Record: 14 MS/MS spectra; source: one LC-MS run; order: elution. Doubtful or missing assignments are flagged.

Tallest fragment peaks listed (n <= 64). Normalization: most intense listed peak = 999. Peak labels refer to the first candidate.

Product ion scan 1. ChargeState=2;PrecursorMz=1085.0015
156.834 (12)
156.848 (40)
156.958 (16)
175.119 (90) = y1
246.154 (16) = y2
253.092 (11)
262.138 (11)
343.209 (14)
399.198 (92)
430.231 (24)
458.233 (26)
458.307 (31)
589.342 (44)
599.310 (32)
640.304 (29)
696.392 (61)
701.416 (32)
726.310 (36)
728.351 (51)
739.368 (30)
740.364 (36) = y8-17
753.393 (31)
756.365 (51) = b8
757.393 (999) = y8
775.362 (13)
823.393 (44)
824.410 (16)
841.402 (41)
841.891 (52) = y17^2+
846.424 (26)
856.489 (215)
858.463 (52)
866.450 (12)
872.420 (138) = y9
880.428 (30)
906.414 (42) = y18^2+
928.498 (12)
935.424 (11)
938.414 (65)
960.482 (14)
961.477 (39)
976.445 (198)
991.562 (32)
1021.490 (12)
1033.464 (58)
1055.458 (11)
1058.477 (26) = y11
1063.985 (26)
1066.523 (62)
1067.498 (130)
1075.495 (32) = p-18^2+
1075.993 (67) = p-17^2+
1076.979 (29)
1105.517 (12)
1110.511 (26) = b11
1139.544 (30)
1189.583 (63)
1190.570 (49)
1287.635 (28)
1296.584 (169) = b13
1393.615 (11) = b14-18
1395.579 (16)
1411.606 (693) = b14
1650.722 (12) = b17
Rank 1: IGGEEGGRPQEADDPAAGSQAR via the M+1 peak, 0.90

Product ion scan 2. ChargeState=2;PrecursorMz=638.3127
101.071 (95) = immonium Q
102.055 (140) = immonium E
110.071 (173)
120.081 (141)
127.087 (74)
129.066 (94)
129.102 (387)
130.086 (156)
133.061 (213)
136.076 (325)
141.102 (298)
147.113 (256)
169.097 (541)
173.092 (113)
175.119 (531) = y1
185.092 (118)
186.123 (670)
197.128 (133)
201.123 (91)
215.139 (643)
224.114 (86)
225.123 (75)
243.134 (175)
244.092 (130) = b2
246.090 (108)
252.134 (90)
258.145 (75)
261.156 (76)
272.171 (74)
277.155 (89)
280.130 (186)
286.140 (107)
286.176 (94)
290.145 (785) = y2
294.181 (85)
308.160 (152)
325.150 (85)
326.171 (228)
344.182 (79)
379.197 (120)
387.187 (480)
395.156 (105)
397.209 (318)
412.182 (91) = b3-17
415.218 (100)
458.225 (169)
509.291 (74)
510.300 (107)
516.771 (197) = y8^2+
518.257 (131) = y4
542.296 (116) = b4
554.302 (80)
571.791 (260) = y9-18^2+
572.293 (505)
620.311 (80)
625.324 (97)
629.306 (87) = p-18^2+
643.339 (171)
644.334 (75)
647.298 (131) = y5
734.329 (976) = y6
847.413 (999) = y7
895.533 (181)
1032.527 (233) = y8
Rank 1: DQK[Carbamidomethyl]LSELDDR, 0.90

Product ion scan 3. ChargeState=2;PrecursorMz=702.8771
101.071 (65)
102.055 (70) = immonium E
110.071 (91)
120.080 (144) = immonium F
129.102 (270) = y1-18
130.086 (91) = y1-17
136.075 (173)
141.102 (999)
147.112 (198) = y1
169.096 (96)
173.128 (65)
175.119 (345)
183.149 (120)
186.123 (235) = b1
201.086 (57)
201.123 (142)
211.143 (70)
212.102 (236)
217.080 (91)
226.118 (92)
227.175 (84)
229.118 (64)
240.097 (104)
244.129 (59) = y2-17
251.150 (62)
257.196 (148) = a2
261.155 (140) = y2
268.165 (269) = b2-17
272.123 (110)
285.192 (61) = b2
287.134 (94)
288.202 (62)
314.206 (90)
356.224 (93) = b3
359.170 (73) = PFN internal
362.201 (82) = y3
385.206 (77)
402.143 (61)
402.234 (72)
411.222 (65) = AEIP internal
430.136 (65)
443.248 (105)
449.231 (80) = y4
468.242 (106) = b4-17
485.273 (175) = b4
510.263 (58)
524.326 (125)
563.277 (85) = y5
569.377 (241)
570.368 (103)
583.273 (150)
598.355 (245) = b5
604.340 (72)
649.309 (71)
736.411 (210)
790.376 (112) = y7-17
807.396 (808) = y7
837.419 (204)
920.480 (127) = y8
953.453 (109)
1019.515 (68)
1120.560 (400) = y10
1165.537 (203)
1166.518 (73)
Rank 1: [Carbamidomethyl]-KVAEIPFNSTNK, 0.80; else K[Carbamidomethyl]VAEIPFNSTNK, 0.10
The peaks do not settle the modification site.

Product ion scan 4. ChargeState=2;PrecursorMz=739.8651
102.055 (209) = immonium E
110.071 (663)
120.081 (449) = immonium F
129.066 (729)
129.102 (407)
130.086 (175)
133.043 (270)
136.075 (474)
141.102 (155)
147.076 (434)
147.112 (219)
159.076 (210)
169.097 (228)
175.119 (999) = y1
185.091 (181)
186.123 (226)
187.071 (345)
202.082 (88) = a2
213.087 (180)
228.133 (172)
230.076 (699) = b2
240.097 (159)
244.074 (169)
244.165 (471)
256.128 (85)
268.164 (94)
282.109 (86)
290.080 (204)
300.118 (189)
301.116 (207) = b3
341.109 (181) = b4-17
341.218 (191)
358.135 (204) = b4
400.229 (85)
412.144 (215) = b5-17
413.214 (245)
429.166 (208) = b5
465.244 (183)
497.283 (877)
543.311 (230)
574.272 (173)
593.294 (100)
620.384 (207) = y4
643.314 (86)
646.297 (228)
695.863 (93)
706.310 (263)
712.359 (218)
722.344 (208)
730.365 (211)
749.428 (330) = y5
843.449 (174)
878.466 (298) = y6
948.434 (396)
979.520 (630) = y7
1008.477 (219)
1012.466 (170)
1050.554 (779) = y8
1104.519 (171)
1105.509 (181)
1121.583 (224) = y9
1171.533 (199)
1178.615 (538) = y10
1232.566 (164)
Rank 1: DNAGAATEEFIK[Carbamidomethyl]R, 0.70; else other, 0.30

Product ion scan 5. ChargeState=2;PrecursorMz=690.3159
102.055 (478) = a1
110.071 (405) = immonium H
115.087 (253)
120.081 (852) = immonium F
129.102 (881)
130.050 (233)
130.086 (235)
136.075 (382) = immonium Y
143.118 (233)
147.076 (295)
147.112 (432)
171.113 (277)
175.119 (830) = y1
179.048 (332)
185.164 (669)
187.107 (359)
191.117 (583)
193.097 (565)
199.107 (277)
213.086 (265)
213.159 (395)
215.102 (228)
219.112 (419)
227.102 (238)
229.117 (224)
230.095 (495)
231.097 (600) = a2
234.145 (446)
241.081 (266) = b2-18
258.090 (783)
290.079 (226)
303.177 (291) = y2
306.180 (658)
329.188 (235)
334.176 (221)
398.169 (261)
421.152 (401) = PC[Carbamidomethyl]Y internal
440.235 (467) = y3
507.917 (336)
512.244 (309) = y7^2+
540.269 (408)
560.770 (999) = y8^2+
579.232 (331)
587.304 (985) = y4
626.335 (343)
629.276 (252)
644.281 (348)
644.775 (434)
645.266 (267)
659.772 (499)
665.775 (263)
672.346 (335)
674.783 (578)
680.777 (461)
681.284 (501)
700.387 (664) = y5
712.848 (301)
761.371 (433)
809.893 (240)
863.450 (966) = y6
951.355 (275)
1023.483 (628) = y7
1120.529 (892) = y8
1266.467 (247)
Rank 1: EEPC[Carbamidomethyl]YIFHQR via the M+1 peak, 0.99

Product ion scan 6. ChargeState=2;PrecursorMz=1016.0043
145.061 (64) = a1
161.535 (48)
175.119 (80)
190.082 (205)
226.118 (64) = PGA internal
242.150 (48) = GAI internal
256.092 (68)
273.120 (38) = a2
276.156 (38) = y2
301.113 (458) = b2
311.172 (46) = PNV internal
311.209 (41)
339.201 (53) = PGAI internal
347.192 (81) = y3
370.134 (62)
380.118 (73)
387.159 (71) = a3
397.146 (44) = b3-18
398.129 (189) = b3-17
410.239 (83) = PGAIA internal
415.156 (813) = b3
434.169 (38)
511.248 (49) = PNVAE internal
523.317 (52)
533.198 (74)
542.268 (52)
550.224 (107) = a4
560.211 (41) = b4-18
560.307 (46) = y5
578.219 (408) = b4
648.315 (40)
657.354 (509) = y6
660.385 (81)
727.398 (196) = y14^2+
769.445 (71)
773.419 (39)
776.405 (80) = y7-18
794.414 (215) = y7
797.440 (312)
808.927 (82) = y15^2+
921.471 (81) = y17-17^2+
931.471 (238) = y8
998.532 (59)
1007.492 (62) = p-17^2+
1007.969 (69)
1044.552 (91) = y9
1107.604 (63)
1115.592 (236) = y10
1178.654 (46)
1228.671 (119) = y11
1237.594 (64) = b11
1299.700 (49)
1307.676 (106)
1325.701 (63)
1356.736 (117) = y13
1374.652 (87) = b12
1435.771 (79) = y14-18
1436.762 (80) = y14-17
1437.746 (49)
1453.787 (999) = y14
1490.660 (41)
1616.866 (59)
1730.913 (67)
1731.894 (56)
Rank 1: [Carbamidomethyl]-DQNYPGAIAIHHPNVAEK, 0.65; else D[Carbamidomethyl]QNYPGAIAIHHPNVAEK, 0.05; else other, 0.30
The peaks do not settle the modification site.

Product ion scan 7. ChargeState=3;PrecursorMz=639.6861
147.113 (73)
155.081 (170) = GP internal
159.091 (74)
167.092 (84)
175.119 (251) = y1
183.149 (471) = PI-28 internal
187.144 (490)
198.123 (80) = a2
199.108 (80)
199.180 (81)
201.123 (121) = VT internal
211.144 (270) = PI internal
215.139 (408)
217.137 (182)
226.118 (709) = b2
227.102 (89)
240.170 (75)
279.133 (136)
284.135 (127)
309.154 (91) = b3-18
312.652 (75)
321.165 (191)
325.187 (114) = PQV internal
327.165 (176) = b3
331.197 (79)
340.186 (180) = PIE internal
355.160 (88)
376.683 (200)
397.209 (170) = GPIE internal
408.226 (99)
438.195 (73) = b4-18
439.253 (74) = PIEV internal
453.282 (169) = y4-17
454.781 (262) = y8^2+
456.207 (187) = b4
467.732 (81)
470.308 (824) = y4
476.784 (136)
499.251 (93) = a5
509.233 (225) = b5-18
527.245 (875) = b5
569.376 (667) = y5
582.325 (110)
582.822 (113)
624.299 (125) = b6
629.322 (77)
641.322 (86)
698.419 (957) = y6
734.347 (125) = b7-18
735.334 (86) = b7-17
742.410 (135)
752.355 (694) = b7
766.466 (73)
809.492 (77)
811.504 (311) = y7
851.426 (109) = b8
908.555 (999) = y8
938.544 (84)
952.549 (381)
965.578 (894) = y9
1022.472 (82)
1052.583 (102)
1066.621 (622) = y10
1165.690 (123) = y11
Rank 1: PQTEAPQVTGPIEVPVVR, 0.99

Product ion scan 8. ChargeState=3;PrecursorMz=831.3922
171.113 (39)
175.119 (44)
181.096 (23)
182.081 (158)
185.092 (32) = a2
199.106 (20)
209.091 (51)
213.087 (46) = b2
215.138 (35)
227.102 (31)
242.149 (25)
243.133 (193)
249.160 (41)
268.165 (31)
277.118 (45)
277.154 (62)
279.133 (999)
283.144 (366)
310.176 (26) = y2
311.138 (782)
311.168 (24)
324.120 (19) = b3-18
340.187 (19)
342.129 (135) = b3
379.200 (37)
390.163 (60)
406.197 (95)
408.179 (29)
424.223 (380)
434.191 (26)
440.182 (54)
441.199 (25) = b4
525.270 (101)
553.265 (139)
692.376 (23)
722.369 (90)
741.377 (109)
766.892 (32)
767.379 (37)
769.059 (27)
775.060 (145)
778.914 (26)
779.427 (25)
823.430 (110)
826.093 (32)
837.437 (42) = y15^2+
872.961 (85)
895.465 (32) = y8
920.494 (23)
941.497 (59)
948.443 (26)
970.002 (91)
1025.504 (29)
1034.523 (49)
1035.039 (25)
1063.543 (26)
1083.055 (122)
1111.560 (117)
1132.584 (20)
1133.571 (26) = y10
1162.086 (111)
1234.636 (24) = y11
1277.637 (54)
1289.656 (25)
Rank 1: DPEVC[Carbamidomethyl]TDPTQLTTHAMGVNIYK via the M+2 peak, 0.90

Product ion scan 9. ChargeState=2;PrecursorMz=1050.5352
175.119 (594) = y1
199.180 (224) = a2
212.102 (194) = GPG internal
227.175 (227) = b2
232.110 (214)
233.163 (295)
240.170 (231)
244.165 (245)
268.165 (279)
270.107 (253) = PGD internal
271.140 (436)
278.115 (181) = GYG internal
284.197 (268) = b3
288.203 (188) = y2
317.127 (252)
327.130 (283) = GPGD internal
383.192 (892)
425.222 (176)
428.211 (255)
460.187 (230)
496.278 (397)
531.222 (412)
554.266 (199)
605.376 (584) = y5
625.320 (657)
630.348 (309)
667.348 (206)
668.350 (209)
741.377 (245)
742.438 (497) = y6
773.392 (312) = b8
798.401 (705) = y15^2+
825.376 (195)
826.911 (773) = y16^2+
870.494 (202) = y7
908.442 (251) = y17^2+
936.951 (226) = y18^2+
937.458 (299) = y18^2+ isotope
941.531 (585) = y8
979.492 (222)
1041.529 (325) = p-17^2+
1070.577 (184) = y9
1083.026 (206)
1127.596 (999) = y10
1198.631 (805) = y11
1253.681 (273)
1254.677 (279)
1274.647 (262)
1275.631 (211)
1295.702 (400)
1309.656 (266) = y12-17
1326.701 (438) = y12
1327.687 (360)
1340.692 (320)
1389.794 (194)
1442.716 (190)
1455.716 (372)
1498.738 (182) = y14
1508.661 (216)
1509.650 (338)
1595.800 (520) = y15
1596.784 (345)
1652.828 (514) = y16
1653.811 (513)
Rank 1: LLGYGPGDQAGEAQHGFLLR via the M+1 peak, 0.99

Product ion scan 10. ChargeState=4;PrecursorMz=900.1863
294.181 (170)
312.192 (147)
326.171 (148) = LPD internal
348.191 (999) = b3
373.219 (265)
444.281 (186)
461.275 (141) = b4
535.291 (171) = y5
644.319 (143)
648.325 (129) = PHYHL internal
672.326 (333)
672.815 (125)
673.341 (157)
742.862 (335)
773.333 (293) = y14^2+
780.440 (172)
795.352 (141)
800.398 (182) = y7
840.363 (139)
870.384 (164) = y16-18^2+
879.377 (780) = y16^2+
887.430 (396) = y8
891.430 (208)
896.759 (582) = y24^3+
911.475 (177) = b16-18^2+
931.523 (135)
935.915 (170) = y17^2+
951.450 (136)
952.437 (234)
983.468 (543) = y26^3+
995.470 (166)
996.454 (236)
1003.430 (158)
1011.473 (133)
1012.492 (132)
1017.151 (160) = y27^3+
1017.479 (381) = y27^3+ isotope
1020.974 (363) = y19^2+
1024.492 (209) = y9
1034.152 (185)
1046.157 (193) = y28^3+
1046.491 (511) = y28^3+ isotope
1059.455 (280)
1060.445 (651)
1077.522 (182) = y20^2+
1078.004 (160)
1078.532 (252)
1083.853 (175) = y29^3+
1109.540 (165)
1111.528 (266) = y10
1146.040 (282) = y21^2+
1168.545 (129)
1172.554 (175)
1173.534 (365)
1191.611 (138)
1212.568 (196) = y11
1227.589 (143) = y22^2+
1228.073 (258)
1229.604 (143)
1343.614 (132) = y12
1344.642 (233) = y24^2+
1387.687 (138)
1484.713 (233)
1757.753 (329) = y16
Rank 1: SFLLSTPYPHYHLGLLPDSDMTSHSQHSTATR via the M+1 peak, 0.99

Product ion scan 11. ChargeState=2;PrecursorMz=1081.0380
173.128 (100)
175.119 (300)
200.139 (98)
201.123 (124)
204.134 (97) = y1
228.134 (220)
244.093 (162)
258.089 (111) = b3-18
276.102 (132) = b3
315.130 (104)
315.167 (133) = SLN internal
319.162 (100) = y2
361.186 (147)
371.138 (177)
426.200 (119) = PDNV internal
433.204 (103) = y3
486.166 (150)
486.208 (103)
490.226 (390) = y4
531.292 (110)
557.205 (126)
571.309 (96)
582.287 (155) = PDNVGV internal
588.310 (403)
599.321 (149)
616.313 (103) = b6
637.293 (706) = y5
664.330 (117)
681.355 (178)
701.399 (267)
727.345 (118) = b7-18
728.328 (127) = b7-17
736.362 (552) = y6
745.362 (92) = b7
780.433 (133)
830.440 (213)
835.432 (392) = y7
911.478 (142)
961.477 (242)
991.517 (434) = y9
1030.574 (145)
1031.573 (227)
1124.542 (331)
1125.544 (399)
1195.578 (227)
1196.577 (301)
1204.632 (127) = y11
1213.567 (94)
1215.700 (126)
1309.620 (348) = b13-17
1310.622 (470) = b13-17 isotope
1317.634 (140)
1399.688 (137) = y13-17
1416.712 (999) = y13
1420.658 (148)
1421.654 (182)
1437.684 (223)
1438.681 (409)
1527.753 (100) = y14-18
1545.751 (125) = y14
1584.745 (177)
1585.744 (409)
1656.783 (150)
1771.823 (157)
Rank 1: GMSLNLEPDNVGVVVFGNDK[Carbamidomethyl], 0.65; else GMSLNLEPDNVGVVVFGND[Carbamidomethyl]K, 0.10; else other, 0.25
The peaks do not settle the modification site.

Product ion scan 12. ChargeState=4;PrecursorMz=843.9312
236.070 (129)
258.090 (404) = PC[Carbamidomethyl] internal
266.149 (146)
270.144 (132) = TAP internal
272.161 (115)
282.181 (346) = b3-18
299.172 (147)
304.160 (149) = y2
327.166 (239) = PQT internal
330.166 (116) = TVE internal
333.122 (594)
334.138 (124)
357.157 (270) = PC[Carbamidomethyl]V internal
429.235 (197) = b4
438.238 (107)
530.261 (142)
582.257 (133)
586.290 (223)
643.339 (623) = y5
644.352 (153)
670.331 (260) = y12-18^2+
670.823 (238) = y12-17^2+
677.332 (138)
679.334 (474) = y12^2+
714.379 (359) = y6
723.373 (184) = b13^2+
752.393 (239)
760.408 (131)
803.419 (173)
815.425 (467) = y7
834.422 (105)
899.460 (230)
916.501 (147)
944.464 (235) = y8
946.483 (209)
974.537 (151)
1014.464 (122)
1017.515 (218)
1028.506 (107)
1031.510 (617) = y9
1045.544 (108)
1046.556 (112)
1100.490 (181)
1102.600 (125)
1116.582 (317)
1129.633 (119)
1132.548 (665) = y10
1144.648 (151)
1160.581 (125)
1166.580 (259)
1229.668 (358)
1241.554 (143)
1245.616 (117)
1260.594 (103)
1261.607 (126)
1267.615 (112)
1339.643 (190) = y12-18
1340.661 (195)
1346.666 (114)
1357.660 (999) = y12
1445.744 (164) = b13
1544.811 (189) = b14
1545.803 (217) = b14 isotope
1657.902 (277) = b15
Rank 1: VTVEPSPELHVWAVLPC[Carbamidomethyl]VPQTSETAPLEER via the M+2 peak, 0.90

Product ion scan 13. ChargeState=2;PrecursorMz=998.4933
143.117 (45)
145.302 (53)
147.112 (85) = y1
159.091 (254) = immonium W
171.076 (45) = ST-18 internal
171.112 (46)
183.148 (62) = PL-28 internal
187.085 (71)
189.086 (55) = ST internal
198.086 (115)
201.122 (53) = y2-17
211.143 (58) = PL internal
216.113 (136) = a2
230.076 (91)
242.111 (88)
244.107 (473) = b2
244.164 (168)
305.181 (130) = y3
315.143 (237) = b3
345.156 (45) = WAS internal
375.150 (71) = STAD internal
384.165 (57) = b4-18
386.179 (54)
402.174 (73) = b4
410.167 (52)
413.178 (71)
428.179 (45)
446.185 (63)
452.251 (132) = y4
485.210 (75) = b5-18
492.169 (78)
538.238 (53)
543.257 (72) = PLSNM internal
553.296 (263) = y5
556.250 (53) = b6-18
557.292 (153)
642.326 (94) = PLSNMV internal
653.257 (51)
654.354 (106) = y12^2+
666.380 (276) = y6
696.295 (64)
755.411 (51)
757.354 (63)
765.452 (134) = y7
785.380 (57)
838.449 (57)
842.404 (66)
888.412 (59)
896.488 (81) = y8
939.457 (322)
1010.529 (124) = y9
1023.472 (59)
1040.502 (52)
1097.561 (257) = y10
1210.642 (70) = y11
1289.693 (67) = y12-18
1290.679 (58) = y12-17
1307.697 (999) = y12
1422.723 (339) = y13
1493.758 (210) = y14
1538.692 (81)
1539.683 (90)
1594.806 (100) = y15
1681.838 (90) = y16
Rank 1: GWASTADPLSNMVLTFSAK, 0.99

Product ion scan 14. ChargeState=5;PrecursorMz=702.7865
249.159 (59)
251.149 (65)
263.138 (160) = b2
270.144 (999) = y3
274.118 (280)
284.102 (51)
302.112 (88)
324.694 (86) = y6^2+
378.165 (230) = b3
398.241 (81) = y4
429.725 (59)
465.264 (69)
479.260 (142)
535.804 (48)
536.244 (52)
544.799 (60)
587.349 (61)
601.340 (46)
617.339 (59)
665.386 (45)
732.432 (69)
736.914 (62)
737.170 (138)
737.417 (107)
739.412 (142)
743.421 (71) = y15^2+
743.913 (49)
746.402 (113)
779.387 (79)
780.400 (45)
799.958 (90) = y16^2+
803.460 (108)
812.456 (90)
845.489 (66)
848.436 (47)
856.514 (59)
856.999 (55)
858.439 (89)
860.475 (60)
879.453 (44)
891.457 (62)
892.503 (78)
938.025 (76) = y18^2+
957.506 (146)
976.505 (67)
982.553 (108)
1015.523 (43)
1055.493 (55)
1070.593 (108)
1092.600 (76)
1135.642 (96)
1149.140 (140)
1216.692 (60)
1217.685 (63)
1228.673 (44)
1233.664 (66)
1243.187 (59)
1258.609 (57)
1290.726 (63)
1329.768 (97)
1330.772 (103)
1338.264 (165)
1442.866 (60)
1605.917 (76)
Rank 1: YVDWPTFLRENVIYILAARPNSGAIHLKPPG via the M+2 peak, 0.85; else other, 0.15

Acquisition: The sample is from Mus musculus. Recorded for this sample: genotype: wild type. Peptides were generated by digestion with trypsin. Fragmentation was carried out by HCD, with Q Exactive Plus as the instrument.